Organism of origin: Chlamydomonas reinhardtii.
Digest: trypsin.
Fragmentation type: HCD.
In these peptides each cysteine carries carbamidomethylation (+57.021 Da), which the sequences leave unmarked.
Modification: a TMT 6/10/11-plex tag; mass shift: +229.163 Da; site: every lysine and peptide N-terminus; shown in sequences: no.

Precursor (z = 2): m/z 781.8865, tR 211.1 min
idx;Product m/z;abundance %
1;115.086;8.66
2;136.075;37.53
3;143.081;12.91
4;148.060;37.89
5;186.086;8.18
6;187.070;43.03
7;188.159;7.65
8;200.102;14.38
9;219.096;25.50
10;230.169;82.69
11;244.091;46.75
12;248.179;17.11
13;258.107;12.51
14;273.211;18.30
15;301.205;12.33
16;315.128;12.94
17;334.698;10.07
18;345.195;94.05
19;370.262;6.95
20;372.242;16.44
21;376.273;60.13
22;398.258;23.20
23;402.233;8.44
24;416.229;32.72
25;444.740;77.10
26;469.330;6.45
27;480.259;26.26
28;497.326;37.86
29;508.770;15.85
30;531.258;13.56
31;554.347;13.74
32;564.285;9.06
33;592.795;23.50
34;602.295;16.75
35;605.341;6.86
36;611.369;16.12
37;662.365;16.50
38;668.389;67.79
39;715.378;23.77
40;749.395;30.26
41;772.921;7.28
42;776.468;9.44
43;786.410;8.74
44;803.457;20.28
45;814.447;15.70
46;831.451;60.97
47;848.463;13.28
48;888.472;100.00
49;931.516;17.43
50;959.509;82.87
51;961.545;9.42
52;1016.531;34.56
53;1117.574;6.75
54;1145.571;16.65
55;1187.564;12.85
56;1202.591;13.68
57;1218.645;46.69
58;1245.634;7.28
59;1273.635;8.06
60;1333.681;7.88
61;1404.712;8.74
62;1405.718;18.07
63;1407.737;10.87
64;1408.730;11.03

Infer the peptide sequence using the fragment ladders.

The 2+ precursor at m/z 781.8865 corresponds to a neutral mass of 1561.758 Da.

In the b series, reading runs from the N-terminus and begins at a proton (1.007):
b2 398.258: +397.251 = a gap (could be A + P, after taking off the terminal +229.16, in either order)
b3 497.326: +99.068 = V
b4 554.347: +57.021 = G
b5 611.369: +57.022 = G
b6 668.389: +57.020 = G
b7 831.451: +163.062 = Y
b8 888.472: +57.021 = G
b9 959.509: +71.037 = A
b10 1016.531: +57.022 = G
b11 1145.571: +129.040 = E
b12 1202.591: +57.020 = G
b13 1273.635: +71.044 = A
Step from the final b ion to the whole peptide (MH+ - H2O): 271.12 = a gap (could be D + R, in either order)

What the steps support is {397.251}VGGGYGAGEGA{271.12}; they leave the rest open.

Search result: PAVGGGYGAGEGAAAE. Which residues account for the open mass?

397.251 Da is [TMT6plex]-PA, whose residues add up to 397.253.
271.12 Da is AAE, whose residues add up to 271.117.
Its calculated mass is 1561.758 Da, and the precursor gives 1561.758.

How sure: almost certain, 99%
Fragment ions:
- imm(Y), 136.075
- y1, 148.060
- internal GAG, 186.086
- internal GAA, 200.102
- y2, 219.096
- tag ion, 230.169
- internal GEG, 244.091
- internal AGE, 258.107
- internal GAGE, 315.128
- a2, 370.262
- b2, 398.258
- a3, 469.330
- b3, 497.326
- b4, 554.347
- b5, 611.369
- b6, 668.389
- a7, 803.457
- b7, 831.451
- b8, 888.472
- a9, 931.516
- b9, 959.509
- b10, 1016.531
- a11, 1117.574
- b11, 1145.571
- b12, 1202.591
- a13, 1245.634
- b13, 1273.635